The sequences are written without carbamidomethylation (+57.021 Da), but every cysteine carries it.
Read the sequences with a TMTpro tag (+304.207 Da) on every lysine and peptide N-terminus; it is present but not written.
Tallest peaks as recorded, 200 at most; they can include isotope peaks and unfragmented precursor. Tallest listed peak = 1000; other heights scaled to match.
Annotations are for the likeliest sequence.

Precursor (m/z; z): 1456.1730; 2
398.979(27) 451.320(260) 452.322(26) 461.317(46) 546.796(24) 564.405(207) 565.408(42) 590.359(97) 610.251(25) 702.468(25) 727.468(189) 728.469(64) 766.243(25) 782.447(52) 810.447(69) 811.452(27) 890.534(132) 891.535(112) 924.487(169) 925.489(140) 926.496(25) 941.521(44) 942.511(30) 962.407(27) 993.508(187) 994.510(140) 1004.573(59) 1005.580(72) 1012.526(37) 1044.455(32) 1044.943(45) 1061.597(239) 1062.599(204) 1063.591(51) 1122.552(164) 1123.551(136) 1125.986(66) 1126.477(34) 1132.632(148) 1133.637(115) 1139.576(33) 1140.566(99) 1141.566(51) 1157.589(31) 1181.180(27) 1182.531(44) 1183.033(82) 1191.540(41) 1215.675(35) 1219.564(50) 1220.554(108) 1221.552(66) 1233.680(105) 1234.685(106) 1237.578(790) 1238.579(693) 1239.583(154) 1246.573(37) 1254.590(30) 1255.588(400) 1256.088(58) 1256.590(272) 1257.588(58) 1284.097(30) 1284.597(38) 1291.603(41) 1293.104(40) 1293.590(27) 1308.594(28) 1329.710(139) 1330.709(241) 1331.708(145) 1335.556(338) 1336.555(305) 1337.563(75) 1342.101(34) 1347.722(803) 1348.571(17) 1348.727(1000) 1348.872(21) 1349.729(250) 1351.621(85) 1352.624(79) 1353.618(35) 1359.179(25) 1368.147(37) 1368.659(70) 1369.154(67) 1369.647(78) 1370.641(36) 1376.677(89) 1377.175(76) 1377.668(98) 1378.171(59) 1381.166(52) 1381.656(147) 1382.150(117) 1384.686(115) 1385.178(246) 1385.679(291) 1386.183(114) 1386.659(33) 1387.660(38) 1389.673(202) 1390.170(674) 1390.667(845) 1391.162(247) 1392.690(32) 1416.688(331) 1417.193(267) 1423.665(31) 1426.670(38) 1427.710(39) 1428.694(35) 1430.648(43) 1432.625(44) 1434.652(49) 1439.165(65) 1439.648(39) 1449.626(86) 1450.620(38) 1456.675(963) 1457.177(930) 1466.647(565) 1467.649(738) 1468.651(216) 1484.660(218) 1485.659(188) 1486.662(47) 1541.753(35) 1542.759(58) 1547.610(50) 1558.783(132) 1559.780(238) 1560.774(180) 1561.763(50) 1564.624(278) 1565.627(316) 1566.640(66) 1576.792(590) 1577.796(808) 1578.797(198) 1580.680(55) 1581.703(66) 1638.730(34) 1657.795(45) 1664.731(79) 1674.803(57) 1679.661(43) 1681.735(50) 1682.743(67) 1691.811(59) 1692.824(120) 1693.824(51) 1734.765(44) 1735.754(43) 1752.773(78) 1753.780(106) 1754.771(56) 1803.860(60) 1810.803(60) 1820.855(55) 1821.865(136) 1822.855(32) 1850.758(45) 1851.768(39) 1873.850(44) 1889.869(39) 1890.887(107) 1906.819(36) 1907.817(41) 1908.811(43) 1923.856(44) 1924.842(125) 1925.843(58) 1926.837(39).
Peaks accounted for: y1 at 451.320; y1+i at 452.322; b1 at 461.317; y2 at 564.405; y2+i at 565.408; b2 at 590.359; y3 at 727.468; y3+i at 728.469; a4 at 782.447; b4 at 810.447; b4+i at 811.452; y4 at 890.534; y4+i at 891.535; b5 at 924.487; b5+i at 925.489; b5+2i at 926.496; b6-H3PO4 at 993.508; b6-H3PO4+i at 994.510; y5 at 1004.573; y5+i at 1005.580; y6 at 1061.597; y6+i at 1062.599; b7-H3PO4 at 1122.552; b7-H3PO4+i at 1123.551; y7 at 1132.632; y7+i at 1133.637; y8-H2O at 1215.675; y8 at 1233.680; y8+i at 1234.685; b8-H3PO4 at 1237.578; b8-H3PO4+i at 1238.579; b8-H3PO4+2i at 1239.583; y9-H2O at 1329.710; y9-NH3 at 1330.709; y9-NH3+i at 1331.708; b8 at 1335.556; b8+i at 1336.555; b8+2i at 1337.563; y9 at 1347.722; y9+i at 1348.727; y9+2i at 1349.729; b9-H3PO4 at 1351.621; b9-H3PO4+i at 1352.624; b9-H3PO4+2i at 1353.618; b10-H3PO4 at 1466.647; b10-H3PO4+i at 1467.649; b10-H3PO4+2i at 1468.651; b10-NH3 at 1547.610; y11-H2O at 1558.783; y11-NH3 at 1559.780; y11-NH3+i at 1560.774; b10 at 1564.624; b10+i at 1565.627; b10+2i at 1566.640; y11 at 1576.792; y11+i at 1577.796; y11+2i at 1578.797; b11-H3PO4 at 1580.680; y12-NH3 at 1674.803; b12-H3PO4 at 1681.735; b12-H3PO4+i at 1682.743; y12 at 1691.811; y12+i at 1692.824; y12+2i at 1693.824; b13-H3PO4 at 1752.773; b13-H3PO4+i at 1753.780; b13-H3PO4+2i at 1754.771; y13 at 1820.855; b13 at 1850.758; b13+i at 1851.768; y14-H3PO4 at 1889.869; b15-H3PO4 at 1923.856
Plausible peptides: {"REGYNS[Phospho]EDNDNTAGNYYLK": "very high"}
PTMs: phosphorylation on S6; Mass error: -0.1 ppm; Share of listed intensity explained: 56%; Bonds covered: 16 of 18; Source protein: Polyadenylate-binding protein-interacting protein 1, putative (PF3D7_1107300, Q8IIS9); Organism: Plasmodium falciparum; Measured neutral mass: 2910.331 Da

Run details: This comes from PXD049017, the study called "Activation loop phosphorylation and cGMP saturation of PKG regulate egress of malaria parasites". Organism(s): Plasmodium falciparum 3D7. The study examines how stimulation loop phosphorylation (T695) and cGMP binding regulate the Plasmodium falciparum cGMP-dependent protein kinase PKG during egress. Schizonts from a PKG-GFP control line and rapamycin-treated T695A and T695E mutant lines were synchronised with compound 2, released for 15 minutes, and profiled by TMTpro 18-plex phosphoproteomics. All conditions are mixed in each run. Saponin-lysed schizonts, urea extraction, LysC/trypsin digestion, TMTpro 18-plex labelling, SMOAC (TiO2 and Fe-NTA) phosphopeptide enrichment, high-pH reversed-phase fractionation; nanoLC on 50 cm EASY-Spray column, Orbitrap DDA with HCD MS2 and SPS MS3. The digesting enzyme was trypsin. The mass spectrometer used was Orbitrap Eclipse, with CID as the fragmentation method.